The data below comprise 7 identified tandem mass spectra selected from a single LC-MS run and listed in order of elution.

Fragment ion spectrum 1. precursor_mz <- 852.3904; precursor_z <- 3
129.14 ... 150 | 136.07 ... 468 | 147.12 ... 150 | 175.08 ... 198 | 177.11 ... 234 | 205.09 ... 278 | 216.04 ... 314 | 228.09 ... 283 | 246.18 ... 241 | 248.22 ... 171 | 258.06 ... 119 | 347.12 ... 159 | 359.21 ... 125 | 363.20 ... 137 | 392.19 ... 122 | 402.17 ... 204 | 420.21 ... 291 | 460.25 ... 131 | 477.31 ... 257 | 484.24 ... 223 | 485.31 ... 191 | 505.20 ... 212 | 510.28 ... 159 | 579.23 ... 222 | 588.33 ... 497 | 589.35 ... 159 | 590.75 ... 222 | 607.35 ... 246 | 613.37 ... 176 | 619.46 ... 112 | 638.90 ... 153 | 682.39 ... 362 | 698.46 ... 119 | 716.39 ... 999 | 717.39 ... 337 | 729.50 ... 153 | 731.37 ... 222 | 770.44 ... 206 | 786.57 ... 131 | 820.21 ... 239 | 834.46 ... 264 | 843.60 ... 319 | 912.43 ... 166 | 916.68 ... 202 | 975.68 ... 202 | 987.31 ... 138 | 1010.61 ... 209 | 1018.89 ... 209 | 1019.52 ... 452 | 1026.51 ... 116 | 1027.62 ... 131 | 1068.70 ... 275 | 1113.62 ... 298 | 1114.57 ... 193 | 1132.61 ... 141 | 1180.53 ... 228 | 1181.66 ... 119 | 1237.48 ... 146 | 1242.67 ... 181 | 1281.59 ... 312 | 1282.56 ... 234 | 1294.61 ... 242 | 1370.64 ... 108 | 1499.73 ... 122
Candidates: {"TCSQVSSYSLEQESNGEIEHVTK": "90%"}
Source protein: Condensin-2 complex subunit D3 (NCAPD3, P42695)
Neutral mass: 2554.149 Da
Peak assignments:
129.14 y1-H2O
136.07 immonium Y
147.12 y1
177.11 a2
205.09 b2
248.22 y2
347.12 y3
392.19 a4
402.17 b4-H2O
420.21 b4
484.24 y4
588.33 b6-H2O
589.35 b6-H2O isotope
613.37 y5
912.43 y8
975.68 y17++
1018.89 y18++
1026.51 y9
1027.62 b19-H2O++
1068.70 y19++
1113.62 y10
1114.57 y10 isotope
1132.61 y20++
1242.67 y11
1370.64 y12
1499.73 y13

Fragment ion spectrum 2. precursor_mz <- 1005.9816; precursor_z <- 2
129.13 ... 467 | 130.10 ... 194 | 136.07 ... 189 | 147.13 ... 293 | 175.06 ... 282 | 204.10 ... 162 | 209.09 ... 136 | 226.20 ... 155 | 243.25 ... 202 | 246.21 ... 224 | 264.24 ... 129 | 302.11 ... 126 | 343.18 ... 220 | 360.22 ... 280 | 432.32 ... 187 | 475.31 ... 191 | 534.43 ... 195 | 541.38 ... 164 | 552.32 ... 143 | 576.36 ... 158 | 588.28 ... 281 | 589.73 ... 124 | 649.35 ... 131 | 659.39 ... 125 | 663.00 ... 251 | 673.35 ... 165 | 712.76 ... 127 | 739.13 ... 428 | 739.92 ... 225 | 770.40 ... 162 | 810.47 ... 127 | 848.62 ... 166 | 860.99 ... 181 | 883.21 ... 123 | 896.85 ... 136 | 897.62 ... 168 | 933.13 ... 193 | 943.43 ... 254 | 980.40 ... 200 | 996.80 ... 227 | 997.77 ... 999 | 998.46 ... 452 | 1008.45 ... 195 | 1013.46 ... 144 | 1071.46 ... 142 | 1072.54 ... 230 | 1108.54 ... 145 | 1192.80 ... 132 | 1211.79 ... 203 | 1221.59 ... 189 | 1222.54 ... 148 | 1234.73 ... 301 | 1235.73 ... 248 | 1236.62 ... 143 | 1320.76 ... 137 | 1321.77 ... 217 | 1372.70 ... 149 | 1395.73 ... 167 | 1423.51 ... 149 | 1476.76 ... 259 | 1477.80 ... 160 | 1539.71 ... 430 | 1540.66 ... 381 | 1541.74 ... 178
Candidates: {"EGRGNYSTDQLCVLDNVK": "90%"}
Source protein: HEAT repeat-containing protein 3 (HEATR3, Q7Z4Q2)
Neutral mass: 2009.949 Da
Peak assignments:
129.13 y1-H2O
136.07 immonium Y
147.13 y1
246.21 y2
343.18 b3
360.22 y3
475.31 y4
588.28 y5
649.35 a6
659.39 b6-H2O
663.00 b12++
980.40 b9
1108.54 b10
1221.59 b11
1222.54 b11 isotope
1423.51 b13

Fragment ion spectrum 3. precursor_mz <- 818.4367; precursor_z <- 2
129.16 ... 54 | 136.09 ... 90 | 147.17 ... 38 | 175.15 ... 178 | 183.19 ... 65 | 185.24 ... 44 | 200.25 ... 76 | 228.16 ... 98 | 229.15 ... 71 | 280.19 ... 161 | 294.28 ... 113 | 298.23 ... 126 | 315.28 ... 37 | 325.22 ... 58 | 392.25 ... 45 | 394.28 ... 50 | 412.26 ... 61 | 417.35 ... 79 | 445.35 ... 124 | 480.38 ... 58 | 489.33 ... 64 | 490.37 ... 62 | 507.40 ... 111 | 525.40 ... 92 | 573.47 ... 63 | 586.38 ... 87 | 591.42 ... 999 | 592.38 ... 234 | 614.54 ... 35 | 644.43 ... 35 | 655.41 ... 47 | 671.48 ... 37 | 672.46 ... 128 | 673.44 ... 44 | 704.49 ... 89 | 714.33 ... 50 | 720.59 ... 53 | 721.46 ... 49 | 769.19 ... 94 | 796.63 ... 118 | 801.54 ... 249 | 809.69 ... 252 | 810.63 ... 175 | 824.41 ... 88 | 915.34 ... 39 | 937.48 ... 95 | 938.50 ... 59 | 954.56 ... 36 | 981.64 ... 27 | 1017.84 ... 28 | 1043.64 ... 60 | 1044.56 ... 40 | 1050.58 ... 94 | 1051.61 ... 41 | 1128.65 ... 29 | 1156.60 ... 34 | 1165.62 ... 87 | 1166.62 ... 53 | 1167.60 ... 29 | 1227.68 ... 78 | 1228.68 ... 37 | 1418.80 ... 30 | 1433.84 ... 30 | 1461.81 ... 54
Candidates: {"VTNRDIICQIAYAR": "90%"}
Source protein: Large ribosomal subunit protein uL18 (RPL5, P46777)
Neutral mass: 1634.859 Da
Peak assignments:
136.09 immonium Y
175.15 y1
183.19 b2-H2O
228.16 y2-H2O
298.23 b3-NH3
315.28 b3
392.25 y3-NH3
480.38 y4
586.38 b5
671.48 a6
721.46 y6
769.19 y13++
809.69 p-H2O++
824.41 y7
915.34 b8
937.48 y8
938.50 y8 isotope
1043.64 b9
1044.56 b9 isotope
1050.58 y9
1051.61 y9 isotope
1128.65 a10
1156.60 b10
1165.62 y10
1166.62 y10 isotope
1227.68 b11
1228.68 b11 isotope
1418.80 y12-NH3
1433.84 a13
1461.81 b13

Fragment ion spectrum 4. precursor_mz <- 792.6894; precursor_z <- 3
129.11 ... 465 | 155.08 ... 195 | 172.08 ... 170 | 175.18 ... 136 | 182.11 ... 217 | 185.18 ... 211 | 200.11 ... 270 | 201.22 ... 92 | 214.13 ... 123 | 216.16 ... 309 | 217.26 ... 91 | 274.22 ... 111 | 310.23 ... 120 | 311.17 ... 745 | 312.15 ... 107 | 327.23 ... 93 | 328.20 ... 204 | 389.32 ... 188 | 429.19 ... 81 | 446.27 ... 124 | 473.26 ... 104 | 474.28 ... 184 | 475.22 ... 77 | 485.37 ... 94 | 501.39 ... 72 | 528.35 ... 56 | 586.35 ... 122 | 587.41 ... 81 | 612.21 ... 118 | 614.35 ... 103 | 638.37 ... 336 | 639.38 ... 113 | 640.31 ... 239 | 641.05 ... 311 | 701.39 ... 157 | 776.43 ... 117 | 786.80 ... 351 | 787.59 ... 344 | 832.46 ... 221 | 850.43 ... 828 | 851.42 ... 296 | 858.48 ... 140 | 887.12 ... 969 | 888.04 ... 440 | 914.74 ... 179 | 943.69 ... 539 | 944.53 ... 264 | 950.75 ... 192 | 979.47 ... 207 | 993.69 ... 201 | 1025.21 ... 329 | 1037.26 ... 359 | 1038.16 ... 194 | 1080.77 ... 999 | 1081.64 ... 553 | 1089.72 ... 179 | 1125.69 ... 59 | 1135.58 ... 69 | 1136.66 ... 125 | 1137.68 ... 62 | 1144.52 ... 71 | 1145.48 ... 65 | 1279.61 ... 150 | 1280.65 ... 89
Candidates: {"QAQYLGMSCDGPFKPDHYRY": "90%"}
Source protein: Adenosylhomocysteinase (AHCY, P23526)
Neutral mass: 2375.046 Da
Peak assignments:
172.08 a2
182.11 y1
200.11 b2
310.23 b3-H2O
311.17 b3-NH3
328.20 b3
473.26 b4-H2O
474.28 b4-NH3
475.22 b4-NH3 isotope
501.39 y3
586.35 b5-H2O
638.37 y4
639.38 y4 isotope
640.31 y10++
786.80 p-H2O+++
832.46 y6-H2O
850.43 y6
851.42 y6 isotope
858.48 y14++
887.12 y15++
943.69 y16++
1025.21 y17++
1125.69 y8
1279.61 y10
1280.65 y10 isotope

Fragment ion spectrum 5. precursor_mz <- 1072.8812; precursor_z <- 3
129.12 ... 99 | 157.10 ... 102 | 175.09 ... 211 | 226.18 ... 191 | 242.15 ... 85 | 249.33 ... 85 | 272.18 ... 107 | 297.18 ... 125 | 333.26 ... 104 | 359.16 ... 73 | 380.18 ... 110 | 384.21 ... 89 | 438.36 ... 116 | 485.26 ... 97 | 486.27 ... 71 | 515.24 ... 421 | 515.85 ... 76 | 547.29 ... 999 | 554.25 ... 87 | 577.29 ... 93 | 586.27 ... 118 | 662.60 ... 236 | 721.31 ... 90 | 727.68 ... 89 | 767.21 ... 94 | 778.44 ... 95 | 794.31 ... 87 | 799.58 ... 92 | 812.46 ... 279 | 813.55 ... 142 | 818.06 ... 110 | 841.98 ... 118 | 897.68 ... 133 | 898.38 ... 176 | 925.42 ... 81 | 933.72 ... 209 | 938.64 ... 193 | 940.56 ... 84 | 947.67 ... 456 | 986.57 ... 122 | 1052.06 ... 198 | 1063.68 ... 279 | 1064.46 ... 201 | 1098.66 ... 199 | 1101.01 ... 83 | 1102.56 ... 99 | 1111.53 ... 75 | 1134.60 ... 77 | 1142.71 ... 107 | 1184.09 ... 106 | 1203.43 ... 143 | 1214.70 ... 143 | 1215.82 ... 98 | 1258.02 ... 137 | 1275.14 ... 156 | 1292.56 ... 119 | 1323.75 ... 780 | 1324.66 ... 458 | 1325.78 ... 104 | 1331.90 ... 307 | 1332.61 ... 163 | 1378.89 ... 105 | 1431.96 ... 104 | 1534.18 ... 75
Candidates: {"ALLGTVNGGPQHWHDGPGVPQASGAPATPSALR": "90%"}
Modified residues: none
Source protein: Zinc transporter ZIP1 (SLC39A1, Q9NY26)
Neutral mass: 3215.622 Da
Peak assignments:
157.10 y1-H2O or a2
175.09 y1
272.18 y5++
359.16 y3
438.36 b5-H2O
662.60 y14++
812.46 y8
813.55 y8 isotope
898.38 b18++
938.64 b19-H2O++
940.56 y10
947.67 b19++
1098.66 y12
1203.43 b25++
1323.75 y14
1324.66 y14 isotope
1331.90 y27++
1431.96 y29++

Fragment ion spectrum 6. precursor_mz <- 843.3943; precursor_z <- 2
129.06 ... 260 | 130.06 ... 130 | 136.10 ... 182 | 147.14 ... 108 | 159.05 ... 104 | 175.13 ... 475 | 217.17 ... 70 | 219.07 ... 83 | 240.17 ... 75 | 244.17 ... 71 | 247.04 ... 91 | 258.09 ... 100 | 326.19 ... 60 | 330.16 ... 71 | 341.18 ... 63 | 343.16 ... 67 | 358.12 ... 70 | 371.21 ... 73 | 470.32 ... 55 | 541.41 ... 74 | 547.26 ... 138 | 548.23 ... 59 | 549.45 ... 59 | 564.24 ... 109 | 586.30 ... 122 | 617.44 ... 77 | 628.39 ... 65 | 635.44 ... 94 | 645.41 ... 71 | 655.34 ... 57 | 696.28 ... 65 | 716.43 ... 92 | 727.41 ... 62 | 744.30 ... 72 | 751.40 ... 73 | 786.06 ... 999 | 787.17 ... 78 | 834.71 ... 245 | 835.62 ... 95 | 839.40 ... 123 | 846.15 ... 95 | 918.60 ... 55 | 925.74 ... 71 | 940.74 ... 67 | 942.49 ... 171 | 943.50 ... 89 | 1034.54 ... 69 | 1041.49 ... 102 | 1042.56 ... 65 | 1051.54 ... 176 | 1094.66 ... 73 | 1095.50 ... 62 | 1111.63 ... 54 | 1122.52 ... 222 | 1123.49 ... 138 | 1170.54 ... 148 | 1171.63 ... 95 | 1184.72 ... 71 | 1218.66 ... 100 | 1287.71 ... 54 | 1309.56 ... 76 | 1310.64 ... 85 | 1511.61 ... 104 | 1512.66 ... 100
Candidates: {"DMIREVCGFAPYER": "90%"}
Source protein: Large ribosomal subunit protein eL36 (RPL36, Q9Y3U8)
Neutral mass: 1684.774 Da
Peak assignments:
136.10 immonium Y
175.13 y1
219.07 a2
247.04 b2
343.16 b3-NH3
547.26 y4-NH3
548.23 y4-NH3 isotope
564.24 y4
628.39 b5-NH3
635.44 y5
645.41 b5
716.43 a6
727.41 b6-NH3
744.30 b6
786.06 y13++
834.71 p-H2O++
839.40 y7
942.49 y8
943.50 y8 isotope
1034.54 b9-NH3
1041.49 y9
1042.56 y9 isotope
1051.54 b9
1122.52 b10
1123.49 b10 isotope
1170.54 y10
1171.63 y10 isotope
1309.56 y11-NH3
1511.61 b13
1512.66 b13 isotope

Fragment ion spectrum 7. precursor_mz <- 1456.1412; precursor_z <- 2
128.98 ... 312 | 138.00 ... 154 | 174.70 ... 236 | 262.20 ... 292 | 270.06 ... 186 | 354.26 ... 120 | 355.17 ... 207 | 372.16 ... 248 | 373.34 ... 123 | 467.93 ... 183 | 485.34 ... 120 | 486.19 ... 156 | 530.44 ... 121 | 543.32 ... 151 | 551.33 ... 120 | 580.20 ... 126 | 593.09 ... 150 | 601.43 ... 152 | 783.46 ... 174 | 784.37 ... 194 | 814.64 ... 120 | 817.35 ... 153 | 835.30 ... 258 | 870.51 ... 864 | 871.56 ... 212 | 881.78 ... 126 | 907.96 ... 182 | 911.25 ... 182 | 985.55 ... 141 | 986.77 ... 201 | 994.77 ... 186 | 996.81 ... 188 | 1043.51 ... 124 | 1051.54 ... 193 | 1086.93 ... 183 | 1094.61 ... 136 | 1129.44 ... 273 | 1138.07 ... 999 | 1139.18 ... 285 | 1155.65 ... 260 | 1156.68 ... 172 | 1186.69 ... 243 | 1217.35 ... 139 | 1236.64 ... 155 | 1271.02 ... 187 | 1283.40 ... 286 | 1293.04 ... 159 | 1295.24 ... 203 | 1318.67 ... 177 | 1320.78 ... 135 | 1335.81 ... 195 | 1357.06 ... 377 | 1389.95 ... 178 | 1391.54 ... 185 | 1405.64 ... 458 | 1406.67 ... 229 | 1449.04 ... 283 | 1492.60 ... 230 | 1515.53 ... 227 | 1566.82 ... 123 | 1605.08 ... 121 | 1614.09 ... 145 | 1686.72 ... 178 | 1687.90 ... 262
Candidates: {"LSFDSSPTSSTDGHSSYGLDSGFCTISR": "90%"}
Source protein: Cdc42 effector protein 1 (CDC42EP1, Q00587)
Neutral mass: 2910.268 Da
Peak assignments:
262.20 y2
783.46 y7
817.35 b8-H2O
835.30 b8
870.51 y8
871.56 y8 isotope
985.55 y9
1138.07 y22++
1155.65 y11
1156.68 y11 isotope
1318.67 y12
1405.64 y13
1406.67 y13 isotope
1492.60 y14
1686.72 y16

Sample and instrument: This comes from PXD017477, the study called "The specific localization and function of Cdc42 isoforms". In terms of species, the sample is from Homo sapiens. GFP-Trap pull-down from transfected HEK cell lysates, on-bead trypsin/LysC digestion, C18 StageTip desalting; nanoLC C18 50 cm, 100 min gradient, Orbitrap Fusion with HCD and ion-trap MS/MS; Sequest HT/Proteome Discoverer search results (.msf). Sample details: strain: HEK; material: cell lysate; extract: GFP-Trap immunoprecipitation, on-bead trypsin/LysC digest; time: 2 days after transfection. The protein sample was treated with trypsin for digestion. Spectra were recorded on Orbitrap Fusion using HCD fragmentation. Fragment masses are of low resolution, good to about 0.5 m/z.